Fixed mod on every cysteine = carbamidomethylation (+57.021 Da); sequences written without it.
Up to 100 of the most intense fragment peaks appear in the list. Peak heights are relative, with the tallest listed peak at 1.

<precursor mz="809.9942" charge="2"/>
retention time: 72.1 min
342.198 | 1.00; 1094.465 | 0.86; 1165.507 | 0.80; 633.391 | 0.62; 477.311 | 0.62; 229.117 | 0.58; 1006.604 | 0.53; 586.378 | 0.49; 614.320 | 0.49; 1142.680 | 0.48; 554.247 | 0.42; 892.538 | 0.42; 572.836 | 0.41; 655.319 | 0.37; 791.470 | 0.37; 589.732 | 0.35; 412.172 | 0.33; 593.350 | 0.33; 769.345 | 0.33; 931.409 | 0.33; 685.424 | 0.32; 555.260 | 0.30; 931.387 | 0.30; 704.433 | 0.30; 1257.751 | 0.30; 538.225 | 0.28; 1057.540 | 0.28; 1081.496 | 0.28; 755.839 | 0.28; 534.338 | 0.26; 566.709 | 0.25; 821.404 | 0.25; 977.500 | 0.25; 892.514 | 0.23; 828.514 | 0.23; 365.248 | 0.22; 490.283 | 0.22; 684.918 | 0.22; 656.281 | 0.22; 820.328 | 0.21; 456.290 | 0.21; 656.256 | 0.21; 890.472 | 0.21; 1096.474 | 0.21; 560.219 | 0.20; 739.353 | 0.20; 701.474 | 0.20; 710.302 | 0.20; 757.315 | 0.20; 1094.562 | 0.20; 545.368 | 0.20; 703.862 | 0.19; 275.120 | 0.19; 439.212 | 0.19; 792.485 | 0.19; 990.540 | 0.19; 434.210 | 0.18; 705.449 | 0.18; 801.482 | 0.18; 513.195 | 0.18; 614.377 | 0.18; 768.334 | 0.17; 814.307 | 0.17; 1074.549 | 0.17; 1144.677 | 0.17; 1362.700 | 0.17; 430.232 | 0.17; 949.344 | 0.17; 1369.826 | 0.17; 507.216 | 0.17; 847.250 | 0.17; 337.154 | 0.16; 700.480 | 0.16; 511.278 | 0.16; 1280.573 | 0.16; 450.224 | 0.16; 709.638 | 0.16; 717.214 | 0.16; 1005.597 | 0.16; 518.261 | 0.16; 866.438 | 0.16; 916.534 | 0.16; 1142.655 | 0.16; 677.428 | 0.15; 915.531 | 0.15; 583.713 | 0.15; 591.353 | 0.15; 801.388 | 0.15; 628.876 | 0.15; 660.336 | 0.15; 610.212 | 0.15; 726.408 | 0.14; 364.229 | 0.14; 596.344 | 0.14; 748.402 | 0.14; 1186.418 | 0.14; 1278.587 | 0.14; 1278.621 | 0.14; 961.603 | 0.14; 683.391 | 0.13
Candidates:
  HILLHLTSLGVLFR | 90%
PTMs: none | Elemental formula: C77H127N21O17 | Precursor error: +1.2 ppm | Share of listed intensity explained: 18% | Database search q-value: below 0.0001 | Taxon: Homo sapiens | Precursor neutral mass: 1617.974 Da | Order not fixed by the main ion series: H1-I2, V11-R14
Assigned peaks:
b(3)+: 364.229
b(4)+: 477.311
y(4)+: 534.338
a(5)+: 586.378
y(5)+: 591.353
b(5)+: 614.377
y(12)++: 684.918
y(12)++ M+1: 685.424
y(6)+: 704.433
y(7)+: 791.470
parent-NH3++: 801.482
b(7)+: 828.514
y(8)+: 892.514
b(8)+: 915.531
b(8)+ M+1: 916.534
y(9)+: 1005.597
y(10)+: 1142.680

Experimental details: The sample under study is from Homo sapiens. Sample details: material: esophagogastric junction tissue. enzyme=trypsin. The spectra were recorded on autoflex.